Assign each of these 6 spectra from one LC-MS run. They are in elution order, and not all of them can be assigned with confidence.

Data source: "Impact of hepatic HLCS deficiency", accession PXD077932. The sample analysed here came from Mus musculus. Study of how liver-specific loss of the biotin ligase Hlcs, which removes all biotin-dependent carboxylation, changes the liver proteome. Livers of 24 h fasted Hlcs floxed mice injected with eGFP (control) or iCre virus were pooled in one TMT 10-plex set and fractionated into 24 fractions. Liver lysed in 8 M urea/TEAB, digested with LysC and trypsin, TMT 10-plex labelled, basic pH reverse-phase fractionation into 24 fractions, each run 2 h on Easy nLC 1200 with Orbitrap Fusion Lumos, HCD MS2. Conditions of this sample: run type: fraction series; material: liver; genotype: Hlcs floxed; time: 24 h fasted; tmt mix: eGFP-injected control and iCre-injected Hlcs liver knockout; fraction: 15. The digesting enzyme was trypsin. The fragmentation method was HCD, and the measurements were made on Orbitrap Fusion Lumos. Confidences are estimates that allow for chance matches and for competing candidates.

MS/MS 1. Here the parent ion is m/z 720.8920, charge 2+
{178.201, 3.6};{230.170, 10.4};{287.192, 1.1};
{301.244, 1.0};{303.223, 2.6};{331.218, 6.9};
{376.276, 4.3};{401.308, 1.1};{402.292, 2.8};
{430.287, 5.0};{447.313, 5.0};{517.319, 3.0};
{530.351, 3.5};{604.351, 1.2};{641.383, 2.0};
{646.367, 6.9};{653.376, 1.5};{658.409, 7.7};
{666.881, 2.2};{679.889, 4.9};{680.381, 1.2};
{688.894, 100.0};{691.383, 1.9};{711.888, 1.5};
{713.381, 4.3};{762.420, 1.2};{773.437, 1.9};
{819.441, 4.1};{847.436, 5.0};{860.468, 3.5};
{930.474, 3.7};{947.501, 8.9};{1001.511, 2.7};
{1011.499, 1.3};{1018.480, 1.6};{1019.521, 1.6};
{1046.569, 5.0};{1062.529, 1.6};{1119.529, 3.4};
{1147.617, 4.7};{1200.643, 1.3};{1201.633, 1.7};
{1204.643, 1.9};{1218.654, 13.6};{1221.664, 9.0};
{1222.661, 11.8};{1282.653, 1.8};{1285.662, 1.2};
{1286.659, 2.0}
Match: (tmt)-TVSSDQM(ox)AK(tmt)
Certainty: 0.90
Monoisotopic mass: 1439.7696 Da; Precursor mass error: -0.1 ppm; Intensity explained: 68%; Neutral mass: 1439.769 Da; Order not shown by the fragments: D5-Q6
Assigned peaks:
{178.201, 3.6} (?);{230.170, 10.4} (cleaved tag);{287.192, 1.1} (?);
{301.244, 1.0} (?);{303.223, 2.6} (a1);{331.218, 6.9} (b1);
{376.276, 4.3} (y1);{401.308, 1.1} (?);{402.292, 2.8} (a2);
{430.287, 5.0} (b2);{447.313, 5.0} (y2);{517.319, 3.0} (b3);
{530.351, 3.5} (y3-CH4SO);{604.351, 1.2} (b4);{641.383, 2.0} (?);
{646.367, 6.9} (?);{653.376, 1.5} (?);{658.409, 7.7} (y4-CH4SO);
{666.881, 2.2} (?);{679.889, 4.9} (?);{680.381, 1.2} (?);
{688.894, 100.0} (p-CH4SO^2);{691.383, 1.9} (?);{711.888, 1.5} (p-H2O^2);
{713.381, 4.3} (?);{762.420, 1.2} (?);{773.437, 1.9} (y5-CH4SO);
{819.441, 4.1} (a6);{847.436, 5.0} (b6);{860.468, 3.5} (y6-CH4SO);
{930.474, 3.7} (b7-CH4SO);{947.501, 8.9} (y7-CH4SO);{1001.511, 2.7} (b8-CH4SO);
{1011.499, 1.3} (y7);{1018.480, 1.6} (?);{1019.521, 1.6} (?);
{1046.569, 5.0} (y8-CH4SO);{1062.529, 1.6} (?);{1119.529, 3.4} (?);
{1147.617, 4.7} (?);{1200.643, 1.3} (?);{1201.633, 1.7} (?);
{1204.643, 1.9} (?);{1218.654, 13.6} (?);{1221.664, 9.0} (?);
{1222.661, 11.8} (?);{1282.653, 1.8} (?);{1285.662, 1.2} (?);
{1286.659, 2.0} (?)

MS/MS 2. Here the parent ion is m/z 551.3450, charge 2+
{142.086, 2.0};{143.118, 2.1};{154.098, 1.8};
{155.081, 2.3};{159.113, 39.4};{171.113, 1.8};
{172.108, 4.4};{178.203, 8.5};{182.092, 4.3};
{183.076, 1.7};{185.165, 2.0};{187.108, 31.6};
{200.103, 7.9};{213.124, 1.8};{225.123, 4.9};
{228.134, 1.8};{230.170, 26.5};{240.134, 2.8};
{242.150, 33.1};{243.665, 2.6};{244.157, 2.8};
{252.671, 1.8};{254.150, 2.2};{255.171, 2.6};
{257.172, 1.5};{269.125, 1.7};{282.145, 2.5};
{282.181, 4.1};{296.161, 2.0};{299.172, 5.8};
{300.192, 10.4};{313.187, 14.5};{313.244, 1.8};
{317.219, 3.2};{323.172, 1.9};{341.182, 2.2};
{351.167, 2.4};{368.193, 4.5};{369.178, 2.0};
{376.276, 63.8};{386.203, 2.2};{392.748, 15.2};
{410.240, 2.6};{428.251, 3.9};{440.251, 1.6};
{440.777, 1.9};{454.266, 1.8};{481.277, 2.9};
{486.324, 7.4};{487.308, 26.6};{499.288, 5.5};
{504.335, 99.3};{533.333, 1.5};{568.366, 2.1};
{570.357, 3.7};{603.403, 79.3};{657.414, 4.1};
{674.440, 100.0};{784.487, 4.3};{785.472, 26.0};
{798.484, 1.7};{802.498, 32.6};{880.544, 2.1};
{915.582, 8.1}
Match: SVIQAVQK(tmt)
Certainty: 0.50
Also possible: SVLQAVQK(tmt) - 0.50
Neutral mass: 1100.675 Da
Assigned peaks for the leading candidate:
{142.086, 2.0} (?);{143.118, 2.1} (internal AV-CO);{154.098, 1.8} (?);
{155.081, 2.3} (?);{159.113, 39.4} (a2);{171.113, 1.8} (internal AV);
{172.108, 4.4} (internal QA-CO);{178.203, 8.5} (?);{182.092, 4.3} (?);
{183.076, 1.7} (?);{185.165, 2.0} (?);{187.108, 31.6} (b2);
{200.103, 7.9} (internal QA);{213.124, 1.8} (?);{225.123, 4.9} (?);
{228.134, 1.8} (internal VQ);{230.170, 26.5} (cleaved tag);{240.134, 2.8} (?);
{242.150, 33.1} (internal IQ);{243.665, 2.6} (?);{244.157, 2.8} (?);
{252.671, 1.8} (?);{254.150, 2.2} (?);{255.171, 2.6} (?);
{257.172, 1.5} (?);{269.125, 1.7} (?);{282.145, 2.5} (?);
{282.181, 4.1} (b3-H2O);{296.161, 2.0} (?);{299.172, 5.8} (internal QAV);
{300.192, 10.4} (b3);{313.187, 14.5} (internal IQA);{313.244, 1.8} (?);
{317.219, 3.2} (?);{323.172, 1.9} (?);{341.182, 2.2} (?);
{351.167, 2.4} (?);{368.193, 4.5} (?);{369.178, 2.0} (?);
{376.276, 63.8} (y1);{386.203, 2.2} (?);{392.748, 15.2} (?);
{410.240, 2.6} (b4-H2O);{428.251, 3.9} (b4);{440.251, 1.6} (?);
{440.777, 1.9} (?);{454.266, 1.8} (?);{481.277, 2.9} (b5-H2O);
{486.324, 7.4} (y2-H2O);{487.308, 26.6} (y2-NH3);{499.288, 5.5} (b5);
{504.335, 99.3} (y2);{533.333, 1.5} (?);{568.366, 2.1} (?);
{570.357, 3.7} (?);{603.403, 79.3} (y3);{657.414, 4.1} (y4-NH3);
{674.440, 100.0} (y4);{784.487, 4.3} (?);{785.472, 26.0} (y5-NH3);
{798.484, 1.7} (?);{802.498, 32.6} (y5);{880.544, 2.1} (?);
{915.582, 8.1} (y6)

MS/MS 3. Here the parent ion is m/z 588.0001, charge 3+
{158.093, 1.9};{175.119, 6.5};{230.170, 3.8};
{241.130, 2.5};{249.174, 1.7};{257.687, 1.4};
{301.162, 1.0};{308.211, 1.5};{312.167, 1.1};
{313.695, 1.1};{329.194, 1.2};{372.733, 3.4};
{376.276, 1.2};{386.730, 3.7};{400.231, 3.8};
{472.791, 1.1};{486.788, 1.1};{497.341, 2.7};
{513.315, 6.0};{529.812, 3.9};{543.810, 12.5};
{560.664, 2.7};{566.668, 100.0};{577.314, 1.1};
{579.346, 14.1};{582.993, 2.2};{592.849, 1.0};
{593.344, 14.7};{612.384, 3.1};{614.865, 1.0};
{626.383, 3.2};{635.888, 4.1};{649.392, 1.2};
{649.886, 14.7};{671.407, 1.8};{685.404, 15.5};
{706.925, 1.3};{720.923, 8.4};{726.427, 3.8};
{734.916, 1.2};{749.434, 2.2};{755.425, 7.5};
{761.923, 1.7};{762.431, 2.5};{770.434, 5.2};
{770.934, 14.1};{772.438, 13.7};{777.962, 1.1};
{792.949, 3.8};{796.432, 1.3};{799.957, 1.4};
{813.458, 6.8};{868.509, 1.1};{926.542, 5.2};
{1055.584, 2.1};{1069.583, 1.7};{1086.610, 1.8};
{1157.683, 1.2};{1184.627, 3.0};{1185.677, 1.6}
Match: (tmt)-KREELSNVLAAM(ox)R
Certainty: 0.95
Monoisotopic mass: 1760.9770 Da; Precursor mass error: +0.8 ppm; Intensity explained: 72%; Neutral mass: 1760.978 Da; Order not shown by the fragments: K1-R2, L5-S6
Assigned peaks:
{158.093, 1.9} (y1-NH3);{175.119, 6.5} (y1);{230.170, 3.8} (cleaved tag);
{241.130, 2.5} (?);{249.174, 1.7} (b2-NH3^2);{257.687, 1.4} (b2^2);
{301.162, 1.0} (?);{308.211, 1.5} (?);{312.167, 1.1} (?);
{313.695, 1.1} (b3-NH3^2);{329.194, 1.2} (y3-CH4SO);{372.733, 3.4} (?);
{376.276, 1.2} (?);{386.730, 3.7} (b4^2);{400.231, 3.8} (y4-CH4SO);
{472.791, 1.1} (?);{486.788, 1.1} (b6^2);{497.341, 2.7} (b2-NH3);
{513.315, 6.0} (y5-CH4SO);{529.812, 3.9} (?);{543.810, 12.5} (b7^2);
{560.664, 2.7} (?);{566.668, 100.0} (p-CH4SO^3);{577.314, 1.1} (y5);
{579.346, 14.1} (?);{582.993, 2.2} (?);{592.849, 1.0} (?);
{593.344, 14.7} (b8^2);{612.384, 3.1} (y6-CH4SO);{614.865, 1.0} (?);
{626.383, 3.2} (b3-NH3);{635.888, 4.1} (?);{649.392, 1.2} (?);
{649.886, 14.7} (b9^2);{671.407, 1.8} (?);{685.404, 15.5} (b10^2);
{706.925, 1.3} (?);{720.923, 8.4} (b11^2);{726.427, 3.8} (y7-CH4SO);
{734.916, 1.2} (?);{749.434, 2.2} (?);{755.425, 7.5} (b4-NH3);
{761.923, 1.7} (?);{762.431, 2.5} (?);{770.434, 5.2} (?);
{770.934, 14.1} (?);{772.438, 13.7} (?);{777.962, 1.1} (?);
{792.949, 3.8} (?);{796.432, 1.3} (?);{799.957, 1.4} (?);
{813.458, 6.8} (y8-CH4SO);{868.509, 1.1} (b5-NH3);{926.542, 5.2} (y9-CH4SO);
{1055.584, 2.1} (y10-CH4SO);{1069.583, 1.7} (b7-NH3);{1086.610, 1.8} (b7);
{1157.683, 1.2} (a8);{1184.627, 3.0} (y11-CH4SO);{1185.677, 1.6} (b8)

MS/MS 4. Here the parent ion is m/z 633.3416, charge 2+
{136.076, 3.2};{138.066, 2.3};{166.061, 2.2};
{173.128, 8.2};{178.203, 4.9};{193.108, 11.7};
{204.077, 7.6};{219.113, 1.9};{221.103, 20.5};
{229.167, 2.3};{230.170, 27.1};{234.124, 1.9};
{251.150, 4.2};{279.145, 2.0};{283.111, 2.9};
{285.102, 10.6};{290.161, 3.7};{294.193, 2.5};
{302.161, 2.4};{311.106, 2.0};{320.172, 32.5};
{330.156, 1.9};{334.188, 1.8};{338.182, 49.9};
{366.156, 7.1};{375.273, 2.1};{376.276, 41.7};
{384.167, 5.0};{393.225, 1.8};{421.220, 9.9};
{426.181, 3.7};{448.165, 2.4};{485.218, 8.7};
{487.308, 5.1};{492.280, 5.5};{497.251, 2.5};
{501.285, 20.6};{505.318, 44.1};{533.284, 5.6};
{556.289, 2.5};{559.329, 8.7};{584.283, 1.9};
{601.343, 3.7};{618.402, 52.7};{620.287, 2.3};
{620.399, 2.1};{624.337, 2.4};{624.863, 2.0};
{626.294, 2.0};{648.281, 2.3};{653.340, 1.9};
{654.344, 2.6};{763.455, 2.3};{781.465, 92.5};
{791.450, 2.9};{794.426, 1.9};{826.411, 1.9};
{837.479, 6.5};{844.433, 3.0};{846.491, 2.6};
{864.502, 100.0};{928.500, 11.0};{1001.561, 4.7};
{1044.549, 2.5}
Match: SLHM(ox)YLEK(tmt)
Certainty: 0.99
Monoisotopic mass: 1264.6688 Da; Precursor mass error: -0.2 ppm; Intensity explained: 80%; Neutral mass: 1264.669 Da; Order not shown by the fragments: S1-L2
Assigned peaks:
{136.076, 3.2} (imm(Y));{138.066, 2.3} (?);{166.061, 2.2} (?);
{173.128, 8.2} (a2);{178.203, 4.9} (?);{193.108, 11.7} (?);
{204.077, 7.6} (?);{219.113, 1.9} (?);{221.103, 20.5} (?);
{229.167, 2.3} (?);{230.170, 27.1} (cleaved tag);{234.124, 1.9} (?);
{251.150, 4.2} (internal LH);{279.145, 2.0} (?);{283.111, 2.9} (internal M(ox)Y-CO);
{285.102, 10.6} (internal HM(ox));{290.161, 3.7} (?);{294.193, 2.5} (?);
{302.161, 2.4} (?);{311.106, 2.0} (internal M(ox)Y);{320.172, 32.5} (b3-H2O);
{330.156, 1.9} (?);{334.188, 1.8} (?);{338.182, 49.9} (b3);
{366.156, 7.1} (?);{375.273, 2.1} (?);{376.276, 41.7} (y1);
{384.167, 5.0} (?);{393.225, 1.8} (?);{421.220, 9.9} (b4-CH4SO);
{426.181, 3.7} (?);{448.165, 2.4} (internal HM(ox)Y);{485.218, 8.7} (b4);
{487.308, 5.1} (y2-H2O);{492.280, 5.5} (?);{497.251, 2.5} (?);
{501.285, 20.6} (y6-CH4SO^2);{505.318, 44.1} (y2);{533.284, 5.6} (y6^2);
{556.289, 2.5} (?);{559.329, 8.7} (?);{584.283, 1.9} (b5-CH4SO);
{601.343, 3.7} (p-CH4SO^2);{618.402, 52.7} (y3);{620.287, 2.3} (a5);
{620.399, 2.1} (?);{624.337, 2.4} (p-H2O^2);{624.863, 2.0} (?);
{626.294, 2.0} (?);{648.281, 2.3} (b5);{653.340, 1.9} (?);
{654.344, 2.6} (?);{763.455, 2.3} (y4-H2O);{781.465, 92.5} (y4);
{791.450, 2.9} (?);{794.426, 1.9} (?);{826.411, 1.9} (b7-CH4SO);
{837.479, 6.5} (?);{844.433, 3.0} (?);{846.491, 2.6} (?);
{864.502, 100.0} (y5-CH4SO);{928.500, 11.0} (y5);{1001.561, 4.7} (y6-CH4SO);
{1044.549, 2.5} (?)

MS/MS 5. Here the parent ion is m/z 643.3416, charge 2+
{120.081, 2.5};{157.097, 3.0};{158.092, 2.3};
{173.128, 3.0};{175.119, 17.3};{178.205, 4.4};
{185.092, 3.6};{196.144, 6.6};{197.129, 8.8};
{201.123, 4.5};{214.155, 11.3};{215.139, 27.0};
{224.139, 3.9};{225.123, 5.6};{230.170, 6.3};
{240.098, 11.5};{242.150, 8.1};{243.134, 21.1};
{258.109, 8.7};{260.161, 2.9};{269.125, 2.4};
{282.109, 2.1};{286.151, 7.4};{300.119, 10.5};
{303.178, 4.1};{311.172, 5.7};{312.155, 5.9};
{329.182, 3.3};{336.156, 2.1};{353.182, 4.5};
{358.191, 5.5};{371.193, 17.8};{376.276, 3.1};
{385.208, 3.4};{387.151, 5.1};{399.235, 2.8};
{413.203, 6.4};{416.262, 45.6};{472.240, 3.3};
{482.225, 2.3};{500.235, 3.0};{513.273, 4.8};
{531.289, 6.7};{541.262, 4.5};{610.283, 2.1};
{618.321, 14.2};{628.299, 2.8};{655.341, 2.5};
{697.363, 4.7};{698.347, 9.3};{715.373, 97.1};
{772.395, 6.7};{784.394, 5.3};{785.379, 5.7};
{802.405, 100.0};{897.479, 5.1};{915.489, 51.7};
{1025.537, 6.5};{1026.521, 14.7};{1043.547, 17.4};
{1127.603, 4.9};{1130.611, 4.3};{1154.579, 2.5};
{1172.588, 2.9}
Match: LEQLSPSDLQR
Certainty: 0.99
Monoisotopic mass: 1284.6674 Da; Precursor mass error: +1.0 ppm; Intensity explained: 88%; Neutral mass: 1284.669 Da; Order not shown by the fragments: none
Assigned peaks:
{120.081, 2.5} (?);{157.097, 3.0} (internal SP-CO);{158.092, 2.3} (y1-NH3);
{173.128, 3.0} (internal LS-CO);{175.119, 17.3} (y1);{178.205, 4.4} (?);
{185.092, 3.6} (internal SP);{196.144, 6.6} (?);{197.129, 8.8} (?);
{201.123, 4.5} (internal LS);{214.155, 11.3} (internal QL-CO);{215.139, 27.0} (a2);
{224.139, 3.9} (?);{225.123, 5.6} (b2-H2O);{230.170, 6.3} (?);
{240.098, 11.5} (internal EQ-H2O);{242.150, 8.1} (internal QL);{243.134, 21.1} (b2);
{258.109, 8.7} (internal EQ);{260.161, 2.9} (?);{269.125, 2.4} (?);
{282.109, 2.1} (internal PSD-H2O);{286.151, 7.4} (y2-NH3);{300.119, 10.5} (internal PSD);
{303.178, 4.1} (y2);{311.172, 5.7} (internal QLS-H2O);{312.155, 5.9} (?);
{329.182, 3.3} (internal QLS);{336.156, 2.1} (?);{353.182, 4.5} (b3-H2O);
{358.191, 5.5} (y6^2);{371.193, 17.8} (b3);{376.276, 3.1} (?);
{385.208, 3.4} (internal LSPS);{387.151, 5.1} (internal SPSD);{399.235, 2.8} (y3-NH3);
{413.203, 6.4} (internal PSDL);{416.262, 45.6} (y3);{472.240, 3.3} (?);
{482.225, 2.3} (?);{500.235, 3.0} (?);{513.273, 4.8} (y4-H2O);
{531.289, 6.7} (y4);{541.262, 4.5} (internal PSDLQ);{610.283, 2.1} (?);
{618.321, 14.2} (y5);{628.299, 2.8} (?);{655.341, 2.5} (?);
{697.363, 4.7} (y6-H2O);{698.347, 9.3} (y6-NH3);{715.373, 97.1} (y6);
{772.395, 6.7} (?);{784.394, 5.3} (y7-H2O);{785.379, 5.7} (y7-NH3);
{802.405, 100.0} (y7);{897.479, 5.1} (y8-H2O);{915.489, 51.7} (y8);
{1025.537, 6.5} (y9-H2O);{1026.521, 14.7} (y9-NH3);{1043.547, 17.4} (y9);
{1127.603, 4.9} (?);{1130.611, 4.3} (?);{1154.579, 2.5} (y10-H2O);
{1172.588, 2.9} (y10)

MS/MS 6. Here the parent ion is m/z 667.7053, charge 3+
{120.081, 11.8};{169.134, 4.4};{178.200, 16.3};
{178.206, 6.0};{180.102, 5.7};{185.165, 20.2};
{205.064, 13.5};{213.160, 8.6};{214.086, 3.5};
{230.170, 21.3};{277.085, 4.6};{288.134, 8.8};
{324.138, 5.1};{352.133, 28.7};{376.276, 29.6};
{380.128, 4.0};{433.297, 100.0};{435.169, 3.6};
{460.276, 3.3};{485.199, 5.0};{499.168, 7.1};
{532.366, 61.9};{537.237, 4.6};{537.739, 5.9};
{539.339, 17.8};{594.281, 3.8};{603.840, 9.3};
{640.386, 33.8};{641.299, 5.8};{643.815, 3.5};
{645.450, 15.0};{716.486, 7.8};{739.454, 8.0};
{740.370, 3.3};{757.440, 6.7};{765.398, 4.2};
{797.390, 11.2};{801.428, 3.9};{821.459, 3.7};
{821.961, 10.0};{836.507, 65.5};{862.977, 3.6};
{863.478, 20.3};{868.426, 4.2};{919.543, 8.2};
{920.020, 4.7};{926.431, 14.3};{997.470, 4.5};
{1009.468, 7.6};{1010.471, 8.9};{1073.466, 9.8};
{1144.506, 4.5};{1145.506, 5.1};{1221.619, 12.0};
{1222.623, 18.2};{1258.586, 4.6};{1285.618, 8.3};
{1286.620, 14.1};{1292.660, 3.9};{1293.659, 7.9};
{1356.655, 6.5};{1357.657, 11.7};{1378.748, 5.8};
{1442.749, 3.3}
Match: VLM(ox)EGVRPSNADALVGK(tmt)
Certainty: 0.99
Monoisotopic mass: 2000.0928 Da; Precursor mass error: +0.7 ppm; Intensity explained: 39%; Neutral mass: 2000.094 Da; Order not shown by the fragments: V1-L2, E4-R7, P8-D12
Assigned peaks:
{120.081, 11.8} (?);{169.134, 4.4} (?);{178.200, 16.3} (?);
{178.206, 6.0} (?);{180.102, 5.7} (?);{185.165, 20.2} (a2);
{205.064, 13.5} (?);{213.160, 8.6} (b2);{214.086, 3.5} (?);
{230.170, 21.3} (cleaved tag);{277.085, 4.6} (?);{288.134, 8.8} (?);
{324.138, 5.1} (?);{352.133, 28.7} (?);{376.276, 29.6} (y1);
{380.128, 4.0} (?);{433.297, 100.0} (y2);{435.169, 3.6} (?);
{460.276, 3.3} (?);{485.199, 5.0} (internal PSNAD);{499.168, 7.1} (?);
{532.366, 61.9} (y3);{537.237, 4.6} (?);{537.739, 5.9} (?);
{539.339, 17.8} (?);{594.281, 3.8} (?);{603.840, 9.3} (?);
{640.386, 33.8} (?);{641.299, 5.8} (?);{643.815, 3.5} (?);
{645.450, 15.0} (y4);{716.486, 7.8} (y5);{739.454, 8.0} (?);
{740.370, 3.3} (?);{757.440, 6.7} (?);{765.398, 4.2} (?);
{797.390, 11.2} (?);{801.428, 3.9} (b7);{821.459, 3.7} (y14^2);
{821.961, 10.0} (?);{836.507, 65.5} (?);{862.977, 3.6} (?);
{863.478, 20.3} (?);{868.426, 4.2} (?);{919.543, 8.2} (?);
{920.020, 4.7} (?);{926.431, 14.3} (?);{997.470, 4.5} (?);
{1009.468, 7.6} (?);{1010.471, 8.9} (?);{1073.466, 9.8} (?);
{1144.506, 4.5} (?);{1145.506, 5.1} (?);{1221.619, 12.0} (b12-CH4SO);
{1222.623, 18.2} (?);{1258.586, 4.6} (?);{1285.618, 8.3} (b12);
{1286.620, 14.1} (?);{1292.660, 3.9} (b13-CH4SO);{1293.659, 7.9} (?);
{1356.655, 6.5} (b13);{1357.657, 11.7} (?);{1378.748, 5.8} (?);
{1442.749, 3.3} (?)